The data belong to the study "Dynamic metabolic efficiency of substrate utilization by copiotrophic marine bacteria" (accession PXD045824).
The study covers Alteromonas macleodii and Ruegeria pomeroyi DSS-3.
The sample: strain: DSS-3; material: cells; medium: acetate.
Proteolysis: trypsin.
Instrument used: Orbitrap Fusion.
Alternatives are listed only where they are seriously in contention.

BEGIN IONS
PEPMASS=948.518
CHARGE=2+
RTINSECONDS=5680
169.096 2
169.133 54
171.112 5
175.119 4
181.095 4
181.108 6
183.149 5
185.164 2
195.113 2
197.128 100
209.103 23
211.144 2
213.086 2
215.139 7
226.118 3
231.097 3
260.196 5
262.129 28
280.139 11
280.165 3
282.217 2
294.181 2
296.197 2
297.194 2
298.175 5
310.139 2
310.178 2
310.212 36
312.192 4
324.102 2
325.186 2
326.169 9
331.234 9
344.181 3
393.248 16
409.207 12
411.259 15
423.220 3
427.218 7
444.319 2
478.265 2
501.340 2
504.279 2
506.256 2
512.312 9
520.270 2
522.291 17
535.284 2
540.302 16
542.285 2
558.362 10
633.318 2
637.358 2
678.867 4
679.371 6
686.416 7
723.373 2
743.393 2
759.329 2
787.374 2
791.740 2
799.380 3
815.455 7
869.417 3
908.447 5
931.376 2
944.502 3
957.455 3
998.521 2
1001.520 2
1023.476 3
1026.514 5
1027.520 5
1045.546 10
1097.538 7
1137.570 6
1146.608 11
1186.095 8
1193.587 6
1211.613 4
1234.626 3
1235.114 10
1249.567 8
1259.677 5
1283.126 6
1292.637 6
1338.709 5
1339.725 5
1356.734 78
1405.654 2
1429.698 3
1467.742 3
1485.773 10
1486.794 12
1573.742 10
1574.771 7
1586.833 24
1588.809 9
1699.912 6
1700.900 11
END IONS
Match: PVITEPLTTEEQGGIALK
How sure: 99%
Other candidates: nothing close
Explained intensity: 63%
Bonds covered: 15 of 17
Source protein: Succinate dehydrogenase flavoprotein subunit (sdhA, Q5LXE8)
Neutral mass: 1895.021 Da
Marked peaks:
- b2+, 197.128
- y13+, 1356.734
- a2+, 169.133
- b3+, 310.212
- y15+, 1586.833
- b5-H2O+, 522.291
- b5+, 540.302
- b4-H2O+, 393.248
- b4+, 411.259
- y11+, 1146.608
- y6+, 558.362
- y10+, 1045.546
- y14+, 1485.773
- internal ITE-H2O, 326.169
- y3+, 331.234
- internal IT, 215.139
- y7+, 686.416
- y8+, 815.455
- y13++ isotope, 679.371
- y16+, 1699.912
- y12+, 1259.677
- internal GI, 171.112
- y13-NH3+, 1339.725
- y2+, 260.196
- internal PL-CO, 183.149
- y13-H2O+, 1338.709
- y13++, 678.867
- internal PLT, 312.192
- internal TE, 231.097
- internal ITE, 344.181
- y9+, 944.502
- y14-H2O+, 1467.742
- internal PLT-H2O, 294.181
- internal PLTTE, 542.285
- internal PL, 211.144
- internal TE-H2O, 213.086
- b6+, 637.358
- a3+, 282.217
- y5+, 501.340
- y14++, 743.393
- y4+, 444.319